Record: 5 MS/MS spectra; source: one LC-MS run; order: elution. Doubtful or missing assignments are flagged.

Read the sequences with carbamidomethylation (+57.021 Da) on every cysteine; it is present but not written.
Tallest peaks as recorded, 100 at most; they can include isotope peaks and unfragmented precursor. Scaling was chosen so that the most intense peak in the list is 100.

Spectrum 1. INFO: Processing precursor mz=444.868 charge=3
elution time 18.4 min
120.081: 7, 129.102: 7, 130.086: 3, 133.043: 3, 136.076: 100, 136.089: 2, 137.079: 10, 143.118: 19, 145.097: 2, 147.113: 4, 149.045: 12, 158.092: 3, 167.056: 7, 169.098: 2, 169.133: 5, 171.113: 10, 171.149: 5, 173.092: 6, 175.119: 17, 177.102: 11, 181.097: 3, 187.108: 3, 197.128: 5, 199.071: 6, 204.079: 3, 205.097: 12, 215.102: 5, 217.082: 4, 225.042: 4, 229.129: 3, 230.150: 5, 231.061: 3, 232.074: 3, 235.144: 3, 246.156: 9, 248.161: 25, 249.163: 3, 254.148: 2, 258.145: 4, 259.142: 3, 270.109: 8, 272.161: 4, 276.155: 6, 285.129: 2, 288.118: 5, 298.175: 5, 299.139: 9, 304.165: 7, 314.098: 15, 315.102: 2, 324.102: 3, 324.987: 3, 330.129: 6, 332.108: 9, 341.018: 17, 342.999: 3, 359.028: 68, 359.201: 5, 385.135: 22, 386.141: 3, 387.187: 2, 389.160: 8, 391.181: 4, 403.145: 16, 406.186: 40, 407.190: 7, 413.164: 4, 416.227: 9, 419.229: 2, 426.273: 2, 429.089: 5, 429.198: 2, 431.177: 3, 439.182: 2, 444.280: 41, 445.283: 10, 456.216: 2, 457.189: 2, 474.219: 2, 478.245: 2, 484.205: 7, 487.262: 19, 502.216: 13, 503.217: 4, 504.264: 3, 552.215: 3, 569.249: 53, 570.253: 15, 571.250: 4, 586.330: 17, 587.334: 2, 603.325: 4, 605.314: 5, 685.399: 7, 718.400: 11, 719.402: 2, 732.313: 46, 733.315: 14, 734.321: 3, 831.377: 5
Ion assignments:
C(cam) immonium 133.043
Y immonium 136.076
Y immonium+i 137.079
y1-NH3 158.092
y1 175.119
a2 187.108
b2 215.102
y2-NH3 229.129
y2 246.156
internal-TAV-H2O 254.148
internal-DTA-H2O 270.109
internal-TAV 272.161
y4²⁺ 285.129
internal-DTA 288.118
b3 330.129
internal-DTAV 387.187
y3-NH3 389.160
y3 406.186
y3+i 407.190
b4-H2O 413.164
b4 431.177
a5 474.219
b5-H2O 484.205
b5 502.216
b5+i 503.217
y4 569.249
y4+i 570.253
y5 732.313
y5+i 733.315
y5+2i 734.321
y6 831.377
Interpretation: AE(+14.02)DTAVYYCAR, probability 0.85
Elemental formula: C57H85N15O20S
Share of listed intensity explained: 43%

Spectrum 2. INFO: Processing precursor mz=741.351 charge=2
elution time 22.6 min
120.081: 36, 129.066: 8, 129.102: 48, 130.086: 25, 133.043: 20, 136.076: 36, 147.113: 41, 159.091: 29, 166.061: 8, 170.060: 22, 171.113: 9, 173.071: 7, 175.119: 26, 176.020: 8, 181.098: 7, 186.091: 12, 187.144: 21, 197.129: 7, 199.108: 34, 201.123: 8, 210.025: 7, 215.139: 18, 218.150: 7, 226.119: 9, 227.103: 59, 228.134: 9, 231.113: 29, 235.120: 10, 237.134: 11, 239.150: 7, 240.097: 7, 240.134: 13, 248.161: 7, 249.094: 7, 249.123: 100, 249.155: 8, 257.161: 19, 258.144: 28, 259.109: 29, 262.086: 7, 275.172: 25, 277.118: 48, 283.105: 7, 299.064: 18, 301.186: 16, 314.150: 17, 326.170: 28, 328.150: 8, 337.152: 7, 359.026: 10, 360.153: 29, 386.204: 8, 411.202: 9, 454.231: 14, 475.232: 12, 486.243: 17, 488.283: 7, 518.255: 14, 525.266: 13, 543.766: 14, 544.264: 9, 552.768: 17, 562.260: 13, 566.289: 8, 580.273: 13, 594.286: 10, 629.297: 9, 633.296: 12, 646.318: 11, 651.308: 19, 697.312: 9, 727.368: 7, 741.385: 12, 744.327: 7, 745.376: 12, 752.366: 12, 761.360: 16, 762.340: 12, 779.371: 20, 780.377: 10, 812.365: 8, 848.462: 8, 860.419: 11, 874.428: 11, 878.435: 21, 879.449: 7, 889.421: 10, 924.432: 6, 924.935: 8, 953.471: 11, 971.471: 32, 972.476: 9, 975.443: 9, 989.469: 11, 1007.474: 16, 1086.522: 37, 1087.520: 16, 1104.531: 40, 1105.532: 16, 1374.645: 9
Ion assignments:
F immonium 120.081
y1-H2O 129.102
y1-NH3 130.086
y1 147.113
W immonium 159.091
internal-TP-CO 171.113
internal-TP-H2O 181.098
internal-TP 199.108
internal-PE 227.103
internal-VQ 228.134
a2 249.123
y2-H2O 257.161
y2-NH3 258.144
b2-H2O 259.109
y2 275.172
b2 277.118
internal-PEV 326.170
internal-TPE 328.150
b3-H2O 360.153
internal-VQAS 386.204
internal-PEVQ 454.231
y3-H2O 475.232
internal-PEVQA 525.266
y9-H2O²⁺ 543.766
y9-H2O²⁺+i 544.264
y9²⁺ 552.768
y4-H2O 562.260
y4 580.273
y10-H2O²⁺ 594.286
y5-H2O 633.296
y5 651.308
y6-H2O 761.360
y6-NH3 762.340
y6 779.371
y6+i 780.377
y7-H2O 860.419
y7 878.435
y8 1007.474
y9-H2O 1086.522
y9-H2O+i 1087.520
y9 1104.531
y9+i 1105.532
Interpretation: EFTPEVQASW(+31.99)QK, probability 0.80

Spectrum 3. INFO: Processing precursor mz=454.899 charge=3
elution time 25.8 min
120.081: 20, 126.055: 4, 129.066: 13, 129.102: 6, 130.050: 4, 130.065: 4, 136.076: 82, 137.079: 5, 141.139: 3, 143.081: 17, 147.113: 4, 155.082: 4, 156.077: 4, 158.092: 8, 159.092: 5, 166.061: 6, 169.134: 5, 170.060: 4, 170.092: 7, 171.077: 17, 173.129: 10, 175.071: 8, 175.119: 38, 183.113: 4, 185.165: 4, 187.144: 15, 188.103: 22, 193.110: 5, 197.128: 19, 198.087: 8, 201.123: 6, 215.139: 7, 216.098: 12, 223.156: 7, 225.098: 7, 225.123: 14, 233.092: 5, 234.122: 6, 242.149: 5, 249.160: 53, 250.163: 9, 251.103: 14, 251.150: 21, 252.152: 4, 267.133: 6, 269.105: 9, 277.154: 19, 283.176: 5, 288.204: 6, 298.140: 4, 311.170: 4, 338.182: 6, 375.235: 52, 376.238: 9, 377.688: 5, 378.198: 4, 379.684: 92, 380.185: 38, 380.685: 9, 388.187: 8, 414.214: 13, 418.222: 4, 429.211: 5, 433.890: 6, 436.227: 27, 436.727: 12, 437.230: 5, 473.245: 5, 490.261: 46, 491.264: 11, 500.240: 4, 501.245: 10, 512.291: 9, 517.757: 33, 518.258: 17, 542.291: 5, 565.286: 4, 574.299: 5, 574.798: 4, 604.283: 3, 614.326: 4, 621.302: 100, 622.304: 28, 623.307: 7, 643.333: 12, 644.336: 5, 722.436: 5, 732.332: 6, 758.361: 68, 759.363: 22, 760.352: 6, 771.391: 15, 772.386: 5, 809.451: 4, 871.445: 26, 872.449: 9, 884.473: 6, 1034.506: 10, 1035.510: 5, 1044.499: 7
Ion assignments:
Y immonium 136.076
Y immonium+i 137.079
y1-NH3 158.092
y1 175.119
a2 188.103
b2-H2O 198.087
b2 216.098
y2 288.204
b3-H2O 311.170
y6²⁺ 379.684
y6²⁺+i 380.185
y6²⁺+2i 380.685
y7²⁺ 436.227
y7²⁺+i 436.727
y7²⁺+2i 437.230
y8²⁺ 517.757
y8²⁺+i 518.258
y9²⁺ 574.299
y9²⁺+i 574.798
y6 758.361
y6+i 759.363
y7 871.445
y7+i 872.449
y8 1034.506
y8+i 1035.510
Interpretation: NTLYLQMNN(-17.03)LR, probability 0.30; alternatively NTLYLQMN(-17.03)NLR, probability 0.25; alternatively NTLYLQ(-17.03)MNNLR, probability 0.10

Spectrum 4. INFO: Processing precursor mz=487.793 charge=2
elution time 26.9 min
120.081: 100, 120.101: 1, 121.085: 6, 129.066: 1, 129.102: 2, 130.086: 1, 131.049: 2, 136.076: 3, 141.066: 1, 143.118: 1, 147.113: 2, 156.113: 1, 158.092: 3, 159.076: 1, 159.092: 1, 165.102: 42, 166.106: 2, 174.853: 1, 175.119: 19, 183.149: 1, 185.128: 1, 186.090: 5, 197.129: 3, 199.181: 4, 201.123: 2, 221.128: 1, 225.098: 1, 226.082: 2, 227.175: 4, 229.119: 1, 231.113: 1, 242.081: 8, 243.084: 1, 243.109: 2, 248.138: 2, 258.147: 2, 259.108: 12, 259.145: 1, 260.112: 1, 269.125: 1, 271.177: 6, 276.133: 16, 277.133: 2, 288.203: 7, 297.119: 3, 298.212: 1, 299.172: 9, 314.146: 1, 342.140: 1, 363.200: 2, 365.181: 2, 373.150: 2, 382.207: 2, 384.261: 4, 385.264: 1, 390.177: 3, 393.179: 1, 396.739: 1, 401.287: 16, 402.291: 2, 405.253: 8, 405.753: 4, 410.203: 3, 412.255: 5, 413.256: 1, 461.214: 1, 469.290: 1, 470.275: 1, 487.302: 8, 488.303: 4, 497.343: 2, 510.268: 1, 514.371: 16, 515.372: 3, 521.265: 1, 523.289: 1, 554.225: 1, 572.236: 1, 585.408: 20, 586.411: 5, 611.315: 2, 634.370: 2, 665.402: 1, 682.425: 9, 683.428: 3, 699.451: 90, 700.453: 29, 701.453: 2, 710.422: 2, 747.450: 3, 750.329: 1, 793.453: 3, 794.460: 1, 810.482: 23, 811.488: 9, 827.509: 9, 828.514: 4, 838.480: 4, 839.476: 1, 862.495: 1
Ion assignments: none
Interpretation: no confident match

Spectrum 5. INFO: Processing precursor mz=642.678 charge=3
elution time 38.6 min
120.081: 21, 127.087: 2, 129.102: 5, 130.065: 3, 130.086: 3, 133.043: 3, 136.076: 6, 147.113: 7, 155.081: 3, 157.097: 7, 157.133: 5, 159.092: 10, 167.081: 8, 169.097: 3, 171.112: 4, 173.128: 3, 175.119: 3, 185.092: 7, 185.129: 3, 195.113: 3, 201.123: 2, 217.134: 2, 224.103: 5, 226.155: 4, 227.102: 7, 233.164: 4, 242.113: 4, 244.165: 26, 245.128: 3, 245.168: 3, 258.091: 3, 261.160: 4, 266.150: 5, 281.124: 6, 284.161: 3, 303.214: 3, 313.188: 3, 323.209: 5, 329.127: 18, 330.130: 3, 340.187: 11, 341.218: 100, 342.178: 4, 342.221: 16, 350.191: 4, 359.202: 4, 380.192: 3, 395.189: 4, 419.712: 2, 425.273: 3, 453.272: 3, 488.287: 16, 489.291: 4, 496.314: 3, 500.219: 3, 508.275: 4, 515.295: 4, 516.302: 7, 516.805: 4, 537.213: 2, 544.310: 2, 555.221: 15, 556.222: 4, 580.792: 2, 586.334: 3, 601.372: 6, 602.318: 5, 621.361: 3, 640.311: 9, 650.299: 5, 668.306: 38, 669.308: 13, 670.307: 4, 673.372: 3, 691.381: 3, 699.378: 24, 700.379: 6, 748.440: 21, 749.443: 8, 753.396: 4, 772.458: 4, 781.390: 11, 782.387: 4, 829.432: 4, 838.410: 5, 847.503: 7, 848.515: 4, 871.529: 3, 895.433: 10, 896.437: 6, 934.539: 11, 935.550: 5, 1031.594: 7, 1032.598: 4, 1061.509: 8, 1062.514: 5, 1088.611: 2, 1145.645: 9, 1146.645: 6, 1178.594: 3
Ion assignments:
F immonium 120.081
internal-GP-CO 127.087
y1-H2O 129.102
y1-NH3 130.086
a1 133.043
y1 147.113
internal-GP 155.081
internal-PS-CO 157.097
internal-PS-H2O 167.081
internal-PA 169.097
y3²⁺ 171.112
internal-PS 185.092
internal-PP 195.113
internal-FP-CO 217.134
internal-GPS-H2O 224.103
y2-H2O 226.155
internal-PE 227.102
internal-FL-CO 233.164
internal-GPS 242.113
y2 244.165
internal-FP 245.128
y2+i 245.168
b2 258.091
internal-FL 261.160
internal-PAP 266.150
internal-PSV 284.161
y3-H2O 323.209
b3 329.127
b3+i 330.130
internal-PEL 340.187
y3 341.218
y3+i 342.221
internal-PAPE 395.189
internal-PELL 453.272
y4 488.287
y4+i 489.291
internal-PAPEL 508.275
y9²⁺ 516.302
y9²⁺+i 516.805
b5-H2O 537.213
internal-PSVFL 544.310
b5 555.221
b5+i 556.222
y5 601.372
internal-PAPELL 621.361
a6 640.311
b6-H2O 650.299
b6 668.306
b6+i 669.308
b6+2i 670.307
internal-PSVFLF 691.381
y6 748.440
y6+i 749.443
a7 753.396
b7 781.390
b7+i 782.387
b8 838.410
y7 847.503
b9 895.433
b9+i 896.437
y8 934.539
y8+i 935.550
y9 1031.594
y9+i 1032.598
b11-H2O 1061.509
b11-H2O+i 1062.514
y10 1088.611
y11 1145.645
y11+i 1146.645
b12 1178.594
Interpretation: CPAPELLGGPSVFLFPPK, probability 0.99
Elemental formula: C92H140N20O23S
Share of listed intensity explained: 81%

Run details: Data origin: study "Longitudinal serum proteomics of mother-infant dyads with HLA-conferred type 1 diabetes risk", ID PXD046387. Organism: Homo sapiens. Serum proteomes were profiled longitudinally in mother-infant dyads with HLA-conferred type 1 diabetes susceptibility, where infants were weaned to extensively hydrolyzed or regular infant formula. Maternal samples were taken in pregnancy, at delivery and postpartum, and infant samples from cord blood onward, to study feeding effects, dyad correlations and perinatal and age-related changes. Experimental condition: material: cord blood serum; clinical group: HLA-conferred type 1 diabetes risk; time: birth. Digestion of the proteins employed trypsin. Fragment spectra were generated by HCD and measured on Q Exactive HF.